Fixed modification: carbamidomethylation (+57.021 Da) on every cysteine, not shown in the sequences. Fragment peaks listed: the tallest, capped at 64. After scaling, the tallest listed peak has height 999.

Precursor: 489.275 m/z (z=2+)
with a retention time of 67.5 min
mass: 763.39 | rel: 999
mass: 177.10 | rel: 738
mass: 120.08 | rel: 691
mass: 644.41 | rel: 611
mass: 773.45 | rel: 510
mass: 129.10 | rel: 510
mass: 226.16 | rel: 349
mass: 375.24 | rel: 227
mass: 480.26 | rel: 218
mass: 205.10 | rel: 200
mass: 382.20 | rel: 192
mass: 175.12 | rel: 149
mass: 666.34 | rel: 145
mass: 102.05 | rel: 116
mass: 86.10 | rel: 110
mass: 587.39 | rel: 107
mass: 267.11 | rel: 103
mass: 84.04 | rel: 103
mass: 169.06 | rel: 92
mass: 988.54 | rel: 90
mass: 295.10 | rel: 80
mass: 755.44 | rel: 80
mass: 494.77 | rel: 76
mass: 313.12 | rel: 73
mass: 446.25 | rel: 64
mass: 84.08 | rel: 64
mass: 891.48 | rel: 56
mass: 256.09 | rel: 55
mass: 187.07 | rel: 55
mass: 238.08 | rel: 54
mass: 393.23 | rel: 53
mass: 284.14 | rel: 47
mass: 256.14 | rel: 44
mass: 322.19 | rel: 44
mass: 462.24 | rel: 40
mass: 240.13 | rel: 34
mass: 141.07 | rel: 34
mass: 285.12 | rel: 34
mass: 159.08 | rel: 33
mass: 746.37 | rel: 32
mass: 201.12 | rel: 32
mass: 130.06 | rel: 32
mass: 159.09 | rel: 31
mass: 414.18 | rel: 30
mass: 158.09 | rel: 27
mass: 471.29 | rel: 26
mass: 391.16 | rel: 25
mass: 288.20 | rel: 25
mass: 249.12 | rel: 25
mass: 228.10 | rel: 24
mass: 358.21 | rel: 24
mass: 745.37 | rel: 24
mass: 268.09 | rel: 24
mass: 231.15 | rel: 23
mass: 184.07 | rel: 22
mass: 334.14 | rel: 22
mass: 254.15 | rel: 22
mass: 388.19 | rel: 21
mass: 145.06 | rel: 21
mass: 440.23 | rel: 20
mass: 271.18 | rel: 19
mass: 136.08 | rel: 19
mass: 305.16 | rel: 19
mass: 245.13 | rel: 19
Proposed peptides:
1. GFEGVISLR (prob. 99%)
Modified residues: none
Formula: C44H72N12O13
Backbone bonds with an ion: 6 of 8
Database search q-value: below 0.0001
From protein: Transmembrane protein (TGME49_245610, S8G007)
Location: 614-622
Matched peaks:
175.12,y1 +R
288.20,y2 +L
375.24,y3 +S
587.39,y5 +VI
644.41,y6 +G
773.45,y7 +E
205.10,b2 +GF
334.14,b3 +E
391.16,b4 +G
158.09,y1-NH3
271.18,y2-NH3
358.21,y3-NH3
471.29,y4-NH3
755.44,y7-H2O
177.10,a2
201.12,internal IS
84.04,immonium E-H2O
86.10,immonium L/I
102.05,immonium E
120.08,immonium F
Another precursor seems to contribute: EGSGFPKPWSAFR (3+, m/z 489.25): b2 187.07, y2 322.19, y3 393.23, y4 480.26, y5 666.34, y6 763.39, y7 891.48, y8 988.54

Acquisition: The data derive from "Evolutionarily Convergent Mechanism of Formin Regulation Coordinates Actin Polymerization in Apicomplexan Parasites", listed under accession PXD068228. The sample was prepared from Toxoplasma gondii ME49. Sample conditions: strain: ME49; extract: in-gel tryptic digest. Proteins were cut into peptides with trypsin. Acquisition was done on Orbitrap Eclipse.